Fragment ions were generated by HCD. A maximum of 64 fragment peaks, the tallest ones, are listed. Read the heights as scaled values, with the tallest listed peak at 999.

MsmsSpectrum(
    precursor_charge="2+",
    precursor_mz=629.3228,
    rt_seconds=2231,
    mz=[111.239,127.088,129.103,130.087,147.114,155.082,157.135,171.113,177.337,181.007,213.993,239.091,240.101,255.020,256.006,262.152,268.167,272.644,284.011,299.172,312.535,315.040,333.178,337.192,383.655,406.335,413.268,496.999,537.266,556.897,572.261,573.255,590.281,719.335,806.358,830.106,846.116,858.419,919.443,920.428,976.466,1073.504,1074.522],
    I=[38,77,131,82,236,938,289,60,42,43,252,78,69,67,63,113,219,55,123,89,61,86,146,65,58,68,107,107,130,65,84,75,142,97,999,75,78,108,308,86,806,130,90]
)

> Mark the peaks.
ion	m/z
y1 +K	147.114
y3 +GQ(deam)	333.178
y5 +QE	590.281
y6 +E	719.335
y7 +S	806.358
y8 +L	919.443
y9 +G	976.466
y10 +P	1073.504
y10(2+)	537.266
y1-18	129.103
y1-17	130.087
y5-17	573.255
a2	157.135
int. PG-28	127.088
int. PG	155.082
int. GL	171.113
int. LPG	268.167

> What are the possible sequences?
ALPGLSEQEGQ(deam)K, 99%